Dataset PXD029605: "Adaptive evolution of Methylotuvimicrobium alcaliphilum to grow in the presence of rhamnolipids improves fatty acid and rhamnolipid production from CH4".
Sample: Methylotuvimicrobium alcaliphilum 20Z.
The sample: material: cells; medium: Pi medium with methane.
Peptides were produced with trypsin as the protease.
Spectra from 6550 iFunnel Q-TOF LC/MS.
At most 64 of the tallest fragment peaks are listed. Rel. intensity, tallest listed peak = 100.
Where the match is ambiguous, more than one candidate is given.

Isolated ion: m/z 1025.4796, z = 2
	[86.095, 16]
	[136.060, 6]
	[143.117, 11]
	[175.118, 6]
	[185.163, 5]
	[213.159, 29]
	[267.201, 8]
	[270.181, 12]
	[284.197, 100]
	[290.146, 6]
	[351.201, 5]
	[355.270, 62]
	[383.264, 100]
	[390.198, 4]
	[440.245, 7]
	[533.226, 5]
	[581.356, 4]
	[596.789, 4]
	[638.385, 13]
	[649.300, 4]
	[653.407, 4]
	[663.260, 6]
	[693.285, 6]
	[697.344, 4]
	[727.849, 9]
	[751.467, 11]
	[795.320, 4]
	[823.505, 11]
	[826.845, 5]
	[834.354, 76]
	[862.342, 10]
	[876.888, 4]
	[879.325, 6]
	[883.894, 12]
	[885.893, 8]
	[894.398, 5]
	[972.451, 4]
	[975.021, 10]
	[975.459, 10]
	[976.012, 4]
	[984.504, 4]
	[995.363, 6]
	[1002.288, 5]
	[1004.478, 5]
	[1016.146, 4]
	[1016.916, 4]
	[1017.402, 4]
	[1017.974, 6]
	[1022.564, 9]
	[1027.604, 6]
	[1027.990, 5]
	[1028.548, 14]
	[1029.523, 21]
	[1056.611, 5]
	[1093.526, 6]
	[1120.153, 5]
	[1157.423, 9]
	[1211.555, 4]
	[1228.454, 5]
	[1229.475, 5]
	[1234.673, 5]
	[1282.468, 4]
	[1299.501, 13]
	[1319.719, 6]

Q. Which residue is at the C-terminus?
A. Residue: arginine (R).

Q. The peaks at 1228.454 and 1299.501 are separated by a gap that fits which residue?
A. They sit 71.047 apart, and that matches alanine (A) (residue mass 71.037).

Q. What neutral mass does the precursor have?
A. The calculation (m/z − 1.00728) × 2 returns 2048.945 Da.

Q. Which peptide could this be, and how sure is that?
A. LVAVPGTIAAYDDTEEDDR - firm, 99%

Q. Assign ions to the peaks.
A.
86.095: imm(L/I)
175.118: y1
185.163: a2
213.159: b2
270.181: int VAV
284.197: b3
290.146: y2
355.270: a4
383.264: b4
638.385: b7
663.260: y5
751.467: b8
834.354: y15(2+)
879.325: y7
883.894: y16(2+)
1056.611: b11
1157.423: y9
1228.454: y10
1282.468: y11-17
1299.501: y11

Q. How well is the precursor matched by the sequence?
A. Calculation gives m/z 1025.4842, hence an error of -4.5 ppm.